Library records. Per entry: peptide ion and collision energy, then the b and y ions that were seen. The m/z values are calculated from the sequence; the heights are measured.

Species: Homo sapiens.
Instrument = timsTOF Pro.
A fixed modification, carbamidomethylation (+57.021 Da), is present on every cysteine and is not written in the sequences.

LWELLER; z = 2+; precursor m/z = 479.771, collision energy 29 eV
300.17/72% b2
417.25/43% y3
429.21/24% b3
530.33/5% y4
659.37/100% y5
845.45/40% y6

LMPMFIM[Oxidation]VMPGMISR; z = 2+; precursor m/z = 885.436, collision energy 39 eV
620.29/92% b5
660.35/100% y6
791.39/62% y7
890.46/95% y8
1037.49/85% y9
1110.52/84% b9
1150.58/92% y10

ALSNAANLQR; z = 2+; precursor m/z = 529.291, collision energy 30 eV
416.26/39% y3
457.24/34% b5
530.30/30% y4
601.34/72% y5
672.38/100% y6
786.42/52% y7
873.45/44% y8
883.46/38% b9

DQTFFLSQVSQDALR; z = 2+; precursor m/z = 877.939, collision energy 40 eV
345.14/74% b3
359.24/63% y3
474.27/49% y4
492.21/50% b4
602.33/64% y5
689.36/88% y6
752.36/29% b6
788.43/100% y7
916.48/81% y8
1003.52/100% y9
1116.60/83% y10
1263.67/88% y11

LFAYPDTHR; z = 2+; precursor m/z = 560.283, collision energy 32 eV
261.16/20% b2
332.20/25% b3
413.23/50% y3
528.25/29% y4
625.31/100% y5
788.37/50% y6
859.41/40% y7
1006.47/14% y8

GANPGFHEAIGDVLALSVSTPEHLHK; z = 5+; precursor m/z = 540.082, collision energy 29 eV
243.11/69% b3
380.71/69% y6²⁺
524.28/65% y9²⁺
567.80/51% y10²⁺
624.34/68% y11²⁺
681.31/50% b7
760.41/100% y6
810.35/47% b8
861.46/50% y7
881.39/35% b9
948.49/44% y8
994.47/80% b10
1134.59/20% y10
1166.52/25% b12

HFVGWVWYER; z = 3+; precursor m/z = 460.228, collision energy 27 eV
285.13/49% b2
384.20/55% b3
441.22/45% b4
467.22/100% y3
627.30/42% b5
653.30/52% y4
726.37/19% b6
752.37/34% y5